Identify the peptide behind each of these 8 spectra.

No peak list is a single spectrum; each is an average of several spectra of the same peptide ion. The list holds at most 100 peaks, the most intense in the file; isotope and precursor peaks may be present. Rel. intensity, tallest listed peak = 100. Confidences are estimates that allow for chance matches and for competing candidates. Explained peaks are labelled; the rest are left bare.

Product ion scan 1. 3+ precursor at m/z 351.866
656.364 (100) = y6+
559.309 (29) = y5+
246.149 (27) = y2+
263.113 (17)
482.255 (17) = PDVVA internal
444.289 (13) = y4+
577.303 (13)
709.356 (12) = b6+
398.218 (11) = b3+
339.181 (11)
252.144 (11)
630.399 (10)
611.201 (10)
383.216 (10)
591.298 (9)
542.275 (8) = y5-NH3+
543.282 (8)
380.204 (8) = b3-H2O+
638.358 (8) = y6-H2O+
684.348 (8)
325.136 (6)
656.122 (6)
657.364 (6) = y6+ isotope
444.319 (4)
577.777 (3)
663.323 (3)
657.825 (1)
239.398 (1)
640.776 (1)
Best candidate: FLHPDVVAR
ID confidence: secure

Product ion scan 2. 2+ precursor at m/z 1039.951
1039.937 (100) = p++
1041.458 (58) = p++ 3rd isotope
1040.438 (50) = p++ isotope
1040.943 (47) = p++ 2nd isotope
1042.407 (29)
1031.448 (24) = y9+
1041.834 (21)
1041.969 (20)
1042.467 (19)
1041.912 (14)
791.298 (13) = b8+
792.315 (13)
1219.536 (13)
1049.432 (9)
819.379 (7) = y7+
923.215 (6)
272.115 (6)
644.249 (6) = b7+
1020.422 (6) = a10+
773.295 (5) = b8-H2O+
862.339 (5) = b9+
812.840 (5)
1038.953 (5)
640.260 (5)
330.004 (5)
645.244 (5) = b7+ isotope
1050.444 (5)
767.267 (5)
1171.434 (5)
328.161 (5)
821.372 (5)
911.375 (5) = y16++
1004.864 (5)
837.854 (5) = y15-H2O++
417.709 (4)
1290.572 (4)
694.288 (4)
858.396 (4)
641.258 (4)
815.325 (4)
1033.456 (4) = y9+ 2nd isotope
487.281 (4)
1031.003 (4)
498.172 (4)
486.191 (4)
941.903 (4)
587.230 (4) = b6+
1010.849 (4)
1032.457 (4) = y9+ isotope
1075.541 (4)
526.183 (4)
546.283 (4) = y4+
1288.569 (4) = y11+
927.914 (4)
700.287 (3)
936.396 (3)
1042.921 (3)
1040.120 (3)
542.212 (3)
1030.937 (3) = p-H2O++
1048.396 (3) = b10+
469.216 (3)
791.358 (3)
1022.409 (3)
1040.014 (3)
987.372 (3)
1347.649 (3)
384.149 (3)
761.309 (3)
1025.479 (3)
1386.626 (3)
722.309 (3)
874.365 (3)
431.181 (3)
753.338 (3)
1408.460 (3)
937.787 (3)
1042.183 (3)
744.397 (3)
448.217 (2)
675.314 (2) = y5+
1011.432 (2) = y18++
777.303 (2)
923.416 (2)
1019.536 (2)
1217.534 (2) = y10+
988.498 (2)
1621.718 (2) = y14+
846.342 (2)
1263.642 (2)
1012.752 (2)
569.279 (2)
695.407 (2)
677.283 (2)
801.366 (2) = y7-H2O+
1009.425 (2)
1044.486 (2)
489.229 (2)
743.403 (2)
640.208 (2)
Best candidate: GEAEAEGFAWPDGSEEELR
ID confidence: secure

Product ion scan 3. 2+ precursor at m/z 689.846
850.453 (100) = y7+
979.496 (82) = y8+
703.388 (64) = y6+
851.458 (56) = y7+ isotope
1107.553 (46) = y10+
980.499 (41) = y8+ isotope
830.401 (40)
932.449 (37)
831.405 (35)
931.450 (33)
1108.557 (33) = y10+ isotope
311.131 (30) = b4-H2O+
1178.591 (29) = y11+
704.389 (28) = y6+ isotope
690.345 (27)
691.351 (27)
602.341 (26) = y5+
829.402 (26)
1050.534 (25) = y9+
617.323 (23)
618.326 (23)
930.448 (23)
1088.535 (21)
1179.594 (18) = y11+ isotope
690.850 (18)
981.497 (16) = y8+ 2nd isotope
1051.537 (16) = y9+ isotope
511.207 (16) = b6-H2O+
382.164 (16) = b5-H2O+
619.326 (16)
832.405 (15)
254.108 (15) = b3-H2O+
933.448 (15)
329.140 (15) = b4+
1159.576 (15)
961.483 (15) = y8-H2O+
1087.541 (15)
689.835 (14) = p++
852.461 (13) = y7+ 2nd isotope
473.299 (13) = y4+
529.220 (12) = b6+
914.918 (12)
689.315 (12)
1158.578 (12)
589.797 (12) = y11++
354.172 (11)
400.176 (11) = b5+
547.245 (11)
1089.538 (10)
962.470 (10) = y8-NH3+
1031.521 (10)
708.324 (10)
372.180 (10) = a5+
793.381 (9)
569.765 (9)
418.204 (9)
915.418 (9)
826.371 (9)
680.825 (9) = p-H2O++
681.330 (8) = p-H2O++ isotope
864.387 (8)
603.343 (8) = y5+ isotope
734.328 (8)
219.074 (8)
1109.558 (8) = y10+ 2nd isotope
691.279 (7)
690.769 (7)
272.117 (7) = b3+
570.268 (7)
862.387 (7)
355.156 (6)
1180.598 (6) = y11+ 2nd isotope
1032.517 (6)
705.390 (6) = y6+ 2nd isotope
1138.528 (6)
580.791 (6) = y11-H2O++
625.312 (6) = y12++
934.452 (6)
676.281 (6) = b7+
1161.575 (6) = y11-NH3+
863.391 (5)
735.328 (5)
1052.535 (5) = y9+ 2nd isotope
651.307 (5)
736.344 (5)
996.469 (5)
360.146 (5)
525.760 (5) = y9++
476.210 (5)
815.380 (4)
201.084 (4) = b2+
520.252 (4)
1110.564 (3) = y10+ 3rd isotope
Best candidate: EAAGAEFTENLVK
ID confidence: secure

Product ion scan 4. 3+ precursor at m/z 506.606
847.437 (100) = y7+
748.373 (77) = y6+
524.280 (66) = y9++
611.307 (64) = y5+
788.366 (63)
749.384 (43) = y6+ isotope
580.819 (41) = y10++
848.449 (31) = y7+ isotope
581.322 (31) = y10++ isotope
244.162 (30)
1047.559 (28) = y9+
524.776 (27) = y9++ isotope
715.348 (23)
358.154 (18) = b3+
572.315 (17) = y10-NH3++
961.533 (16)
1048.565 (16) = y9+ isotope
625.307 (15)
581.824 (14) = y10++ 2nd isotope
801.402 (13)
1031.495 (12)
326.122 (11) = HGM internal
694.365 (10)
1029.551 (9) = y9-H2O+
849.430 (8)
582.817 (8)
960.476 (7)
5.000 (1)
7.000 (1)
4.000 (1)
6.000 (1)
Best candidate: EDIISIVHGMYIK
ID confidence: probable

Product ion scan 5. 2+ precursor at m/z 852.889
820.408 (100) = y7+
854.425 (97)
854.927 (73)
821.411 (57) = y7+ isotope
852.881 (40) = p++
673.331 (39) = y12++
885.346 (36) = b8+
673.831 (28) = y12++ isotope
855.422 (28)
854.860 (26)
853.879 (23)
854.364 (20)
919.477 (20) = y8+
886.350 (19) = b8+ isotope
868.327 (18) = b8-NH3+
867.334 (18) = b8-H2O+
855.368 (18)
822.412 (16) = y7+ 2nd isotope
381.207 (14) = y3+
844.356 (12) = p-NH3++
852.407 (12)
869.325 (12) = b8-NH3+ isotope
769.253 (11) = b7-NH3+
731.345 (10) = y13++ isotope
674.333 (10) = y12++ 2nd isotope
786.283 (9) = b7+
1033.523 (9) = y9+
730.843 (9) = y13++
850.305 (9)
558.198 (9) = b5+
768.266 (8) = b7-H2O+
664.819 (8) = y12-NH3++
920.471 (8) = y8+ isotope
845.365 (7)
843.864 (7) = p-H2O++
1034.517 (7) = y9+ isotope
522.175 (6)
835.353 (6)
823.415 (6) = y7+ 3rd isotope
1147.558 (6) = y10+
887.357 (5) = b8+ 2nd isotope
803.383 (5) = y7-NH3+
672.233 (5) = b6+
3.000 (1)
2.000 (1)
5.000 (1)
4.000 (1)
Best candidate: EDDPTNNVPDNIFSK
ID confidence: secure

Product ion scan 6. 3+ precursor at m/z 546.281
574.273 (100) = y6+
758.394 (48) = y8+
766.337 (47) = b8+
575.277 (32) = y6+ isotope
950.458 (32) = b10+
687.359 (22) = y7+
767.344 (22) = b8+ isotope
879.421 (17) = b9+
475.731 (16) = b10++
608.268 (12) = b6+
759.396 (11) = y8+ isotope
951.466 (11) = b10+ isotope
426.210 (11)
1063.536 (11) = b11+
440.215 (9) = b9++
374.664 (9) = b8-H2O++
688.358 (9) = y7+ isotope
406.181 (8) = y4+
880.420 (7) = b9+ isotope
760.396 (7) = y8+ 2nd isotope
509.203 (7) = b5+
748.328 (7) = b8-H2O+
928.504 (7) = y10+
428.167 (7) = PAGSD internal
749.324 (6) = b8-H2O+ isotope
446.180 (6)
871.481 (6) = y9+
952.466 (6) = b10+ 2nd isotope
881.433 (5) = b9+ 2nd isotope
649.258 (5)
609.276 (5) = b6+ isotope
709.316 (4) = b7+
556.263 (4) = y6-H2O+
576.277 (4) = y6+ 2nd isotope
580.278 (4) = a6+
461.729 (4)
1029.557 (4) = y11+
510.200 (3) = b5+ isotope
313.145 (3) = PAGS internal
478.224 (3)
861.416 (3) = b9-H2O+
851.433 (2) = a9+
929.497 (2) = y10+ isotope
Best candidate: GHEQGVTGIALPAGSDK
ID confidence: secure

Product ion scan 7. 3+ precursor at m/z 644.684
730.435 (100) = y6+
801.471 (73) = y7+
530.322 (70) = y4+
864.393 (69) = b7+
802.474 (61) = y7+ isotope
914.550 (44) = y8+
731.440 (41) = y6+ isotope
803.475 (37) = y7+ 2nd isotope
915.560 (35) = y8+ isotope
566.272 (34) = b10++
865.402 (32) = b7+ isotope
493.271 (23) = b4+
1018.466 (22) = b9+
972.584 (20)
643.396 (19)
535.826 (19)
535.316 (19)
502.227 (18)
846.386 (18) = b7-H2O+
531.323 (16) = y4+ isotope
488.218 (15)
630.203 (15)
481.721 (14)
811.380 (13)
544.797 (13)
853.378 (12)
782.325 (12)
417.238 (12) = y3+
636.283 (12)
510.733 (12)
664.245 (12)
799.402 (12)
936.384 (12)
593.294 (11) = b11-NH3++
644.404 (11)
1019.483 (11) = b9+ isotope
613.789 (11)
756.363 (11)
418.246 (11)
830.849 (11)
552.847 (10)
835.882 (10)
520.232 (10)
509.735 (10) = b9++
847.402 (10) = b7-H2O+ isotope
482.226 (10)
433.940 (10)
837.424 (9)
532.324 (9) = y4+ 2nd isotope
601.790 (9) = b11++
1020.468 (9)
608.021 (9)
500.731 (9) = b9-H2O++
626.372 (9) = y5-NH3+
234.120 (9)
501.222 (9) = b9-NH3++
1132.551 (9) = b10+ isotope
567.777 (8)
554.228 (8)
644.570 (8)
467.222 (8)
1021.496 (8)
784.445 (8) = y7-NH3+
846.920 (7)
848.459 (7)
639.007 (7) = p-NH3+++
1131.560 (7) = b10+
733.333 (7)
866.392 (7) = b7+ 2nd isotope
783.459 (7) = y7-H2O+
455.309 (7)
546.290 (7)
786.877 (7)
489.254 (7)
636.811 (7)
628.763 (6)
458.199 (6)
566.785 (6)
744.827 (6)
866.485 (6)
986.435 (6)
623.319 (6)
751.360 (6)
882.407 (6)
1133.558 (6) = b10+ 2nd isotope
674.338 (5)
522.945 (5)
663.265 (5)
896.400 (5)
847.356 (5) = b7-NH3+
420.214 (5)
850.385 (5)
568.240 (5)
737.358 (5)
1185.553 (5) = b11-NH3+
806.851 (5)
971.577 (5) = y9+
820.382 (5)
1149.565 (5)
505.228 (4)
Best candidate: EIIHPC[Carbamidomethyl]NPGLASLLELR
ID confidence: secure

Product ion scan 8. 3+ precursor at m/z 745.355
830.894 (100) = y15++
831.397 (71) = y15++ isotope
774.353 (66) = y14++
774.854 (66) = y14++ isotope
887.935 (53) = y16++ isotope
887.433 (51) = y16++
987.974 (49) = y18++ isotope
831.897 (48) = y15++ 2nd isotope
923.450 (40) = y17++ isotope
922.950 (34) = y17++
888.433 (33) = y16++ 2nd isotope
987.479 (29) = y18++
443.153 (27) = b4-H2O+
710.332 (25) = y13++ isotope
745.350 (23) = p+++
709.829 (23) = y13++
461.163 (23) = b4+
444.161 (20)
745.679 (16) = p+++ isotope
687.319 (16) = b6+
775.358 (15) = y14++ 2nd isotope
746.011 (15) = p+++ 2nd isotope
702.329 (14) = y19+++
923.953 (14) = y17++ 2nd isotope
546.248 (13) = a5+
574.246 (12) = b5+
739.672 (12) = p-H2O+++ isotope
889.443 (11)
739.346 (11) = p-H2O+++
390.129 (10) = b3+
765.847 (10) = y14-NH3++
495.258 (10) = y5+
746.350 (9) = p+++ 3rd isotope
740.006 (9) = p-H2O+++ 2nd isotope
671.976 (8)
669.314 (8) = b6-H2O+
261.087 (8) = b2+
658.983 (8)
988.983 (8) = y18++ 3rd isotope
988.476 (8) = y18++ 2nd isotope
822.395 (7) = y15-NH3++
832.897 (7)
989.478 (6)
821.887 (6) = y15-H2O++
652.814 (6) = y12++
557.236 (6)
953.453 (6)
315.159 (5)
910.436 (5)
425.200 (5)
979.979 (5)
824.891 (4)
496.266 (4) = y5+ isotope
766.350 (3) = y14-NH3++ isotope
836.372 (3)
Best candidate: EMEALLENQDTAHEKPGHGK
ID confidence: probable

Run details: Organism(s): Zea mays. Ion dissociation was performed by CID.